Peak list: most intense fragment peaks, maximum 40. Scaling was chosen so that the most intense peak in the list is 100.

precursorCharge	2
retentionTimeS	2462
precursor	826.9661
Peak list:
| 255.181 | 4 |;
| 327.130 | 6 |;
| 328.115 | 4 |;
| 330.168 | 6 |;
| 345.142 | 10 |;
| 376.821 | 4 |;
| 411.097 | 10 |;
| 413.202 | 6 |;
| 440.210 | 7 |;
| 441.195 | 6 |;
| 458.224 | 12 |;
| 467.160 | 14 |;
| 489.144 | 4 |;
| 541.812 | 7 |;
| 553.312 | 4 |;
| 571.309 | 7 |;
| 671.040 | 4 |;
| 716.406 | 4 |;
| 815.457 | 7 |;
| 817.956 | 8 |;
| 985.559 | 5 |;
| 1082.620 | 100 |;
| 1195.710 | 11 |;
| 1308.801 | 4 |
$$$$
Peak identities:
- 327.130: b3-H2O+
- 328.115: b3-NH3+
- 330.168: internal-SEL
- 345.142: b3+
- 440.210: b4-H2O+
- 441.195: b4-NH3+
- 458.224: b4+
- 541.812: y10++
- 571.309: b5+
- 716.406: y6+
- 815.457: y7+
- 817.956: precursor-H2O++
- 985.559: y9+
- 1082.620: y10+
- 1195.710: y11+
- 1308.801: y12+
Peptide candidates:
#1 QSELLPGIVGELLER: good, 90%
Molecular formula: C73H125N19O24
Calculated monoisotopic mass: 1651.9145 Da
Matched intensity: 81%
Bonds covered: 6 of 14
Neutral mass: 1651.918 Da
Order not shown by the fragments: Q1-E3, G7-I8, G10-R15

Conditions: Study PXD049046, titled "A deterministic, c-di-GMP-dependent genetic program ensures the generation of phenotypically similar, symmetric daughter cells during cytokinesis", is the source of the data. Species: Myxococcus xanthus. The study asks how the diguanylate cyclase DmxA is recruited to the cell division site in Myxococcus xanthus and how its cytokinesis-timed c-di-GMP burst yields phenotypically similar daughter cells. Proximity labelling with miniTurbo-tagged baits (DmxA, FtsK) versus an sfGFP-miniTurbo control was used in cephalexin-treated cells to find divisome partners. Sample conditions: material: cells; treatment: biotin 100 µM and cephalexin 35 µg/ml; time: 4 h; medium: 1% CTT liquid medium; extract: streptavidin enrichment of biotinylated proteins, on-bead tryptic digest. The protease used was trypsin. Precursors were fragmented using HCD; instrument: Orbitrap Exploris 480.